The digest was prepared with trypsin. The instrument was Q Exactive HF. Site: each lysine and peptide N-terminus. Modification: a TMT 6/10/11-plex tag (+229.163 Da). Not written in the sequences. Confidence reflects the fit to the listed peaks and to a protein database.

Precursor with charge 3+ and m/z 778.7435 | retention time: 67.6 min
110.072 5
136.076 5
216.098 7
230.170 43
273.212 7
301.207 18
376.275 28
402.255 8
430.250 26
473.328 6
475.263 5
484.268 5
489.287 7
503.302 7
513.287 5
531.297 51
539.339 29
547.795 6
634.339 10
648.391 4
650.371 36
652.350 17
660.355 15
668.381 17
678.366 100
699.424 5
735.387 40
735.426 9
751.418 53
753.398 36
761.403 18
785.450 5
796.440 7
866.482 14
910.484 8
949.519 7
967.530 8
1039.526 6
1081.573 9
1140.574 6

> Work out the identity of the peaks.
136.076 imm(Y), 216.098 internal TN, 230.170 whole tag, 273.212 a1, 301.207 b1, 376.275 y1, 402.255 b2, 489.287 b3, 539.339 y2, 634.339 b4-H2O, 650.371 y3-H2O, 652.350 b4, 668.381 y3, 735.387 b5-H2O, 753.398 b5, 796.440 y4, 866.482 b6, 910.484 y5, 949.519 b7-H2O, 967.530 b7, 1039.526 y6, 1081.573 b8, 1140.574 y7

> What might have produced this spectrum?
ATSYTITNLTENQEYK
Estimated confidence: near certain
Also possible: nothing close

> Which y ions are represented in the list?
y1, y2, y3, y4, y5, y6 and y7.

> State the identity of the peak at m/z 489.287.
The peak at m/z 489.287 belongs to b3, i.e. the first 3 residues (ATS), charge 1+.